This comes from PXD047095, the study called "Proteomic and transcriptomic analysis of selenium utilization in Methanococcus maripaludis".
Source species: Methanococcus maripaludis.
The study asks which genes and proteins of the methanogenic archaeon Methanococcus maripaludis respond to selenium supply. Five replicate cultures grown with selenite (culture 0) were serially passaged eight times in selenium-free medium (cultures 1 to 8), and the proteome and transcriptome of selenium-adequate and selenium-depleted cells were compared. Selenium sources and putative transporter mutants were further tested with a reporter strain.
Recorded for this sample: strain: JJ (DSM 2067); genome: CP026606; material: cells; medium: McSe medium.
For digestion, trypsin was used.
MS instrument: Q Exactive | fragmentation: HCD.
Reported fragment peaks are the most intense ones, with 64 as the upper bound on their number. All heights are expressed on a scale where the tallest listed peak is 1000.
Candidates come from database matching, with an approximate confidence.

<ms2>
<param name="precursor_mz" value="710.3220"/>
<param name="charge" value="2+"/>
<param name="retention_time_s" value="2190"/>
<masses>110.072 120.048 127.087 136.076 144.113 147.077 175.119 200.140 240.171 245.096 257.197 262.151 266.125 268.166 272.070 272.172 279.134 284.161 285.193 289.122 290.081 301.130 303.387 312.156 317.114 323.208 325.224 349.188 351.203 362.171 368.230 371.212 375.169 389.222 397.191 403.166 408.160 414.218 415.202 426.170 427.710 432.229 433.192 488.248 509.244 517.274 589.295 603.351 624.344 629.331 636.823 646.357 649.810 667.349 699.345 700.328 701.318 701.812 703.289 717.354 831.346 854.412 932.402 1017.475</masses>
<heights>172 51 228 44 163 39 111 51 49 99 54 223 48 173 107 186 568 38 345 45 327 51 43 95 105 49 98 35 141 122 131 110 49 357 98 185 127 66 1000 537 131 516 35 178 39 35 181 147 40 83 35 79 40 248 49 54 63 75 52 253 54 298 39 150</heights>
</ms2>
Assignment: (+27.99)-TC(+57.02)LYHQTPESR (high, 85%)
Chemical formula: C59H90N18O21S | Error: +3.2 ppm | Explained intensity: 31% | Bond coverage: 8 of 10 | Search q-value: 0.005 | Protein: Transcription termination factor FttA (fttA, Q6LZD5) | Protein positions: 194-204 | Measured neutral mass: 1418.629 Da
Fragment ions: 110.072 is imm H, 136.076 is imm Y, 175.119 is y1, 262.151 is y2, 272.070 is b2-H2O, 290.081 is b2, 375.169 is a3, 403.166 is b3, 414.218 is int LYH, 427.710 is y7++, 488.248 is y4, 509.244 is y8++, 589.295 is y5, 699.345 is y6-H2O, 700.328 is y6-NH3, 701.318 is prec-H2O++, 701.812 is prec-NH3++, 703.289 is b5, 717.354 is y6, 831.346 is b6, 854.412 is y7, 932.402 is b7, 1017.475 is y8